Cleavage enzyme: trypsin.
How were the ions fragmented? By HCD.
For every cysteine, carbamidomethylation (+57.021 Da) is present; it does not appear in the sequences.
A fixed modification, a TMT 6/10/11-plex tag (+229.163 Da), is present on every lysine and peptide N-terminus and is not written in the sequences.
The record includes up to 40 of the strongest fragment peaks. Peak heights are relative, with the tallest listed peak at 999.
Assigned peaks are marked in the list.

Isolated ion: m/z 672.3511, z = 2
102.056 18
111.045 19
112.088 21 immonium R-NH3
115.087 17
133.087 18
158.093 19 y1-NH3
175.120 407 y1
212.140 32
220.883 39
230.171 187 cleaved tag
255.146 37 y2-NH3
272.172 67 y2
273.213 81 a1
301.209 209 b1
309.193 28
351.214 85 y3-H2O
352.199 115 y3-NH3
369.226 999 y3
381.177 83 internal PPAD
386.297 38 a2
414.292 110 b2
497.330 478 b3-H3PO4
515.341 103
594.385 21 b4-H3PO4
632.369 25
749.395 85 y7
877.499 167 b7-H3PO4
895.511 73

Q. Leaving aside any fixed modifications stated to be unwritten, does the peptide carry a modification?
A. Yes. On the peptide: phosphorylation on T3.

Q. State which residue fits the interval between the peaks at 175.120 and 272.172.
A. They sit 97.052 apart, and that matches proline (P) (residue mass 97.053).

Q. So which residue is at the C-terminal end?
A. Arginine [R].

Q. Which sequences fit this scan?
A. ALT[+79.9663]PPADPPR
P(correct): 0.99

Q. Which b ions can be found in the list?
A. b1 and b2.

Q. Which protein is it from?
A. PDZ and LIM domain protein 7 (Pdlim7, Q3TJD7), residues 94 to 103.

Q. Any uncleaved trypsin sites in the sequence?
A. No site was missed.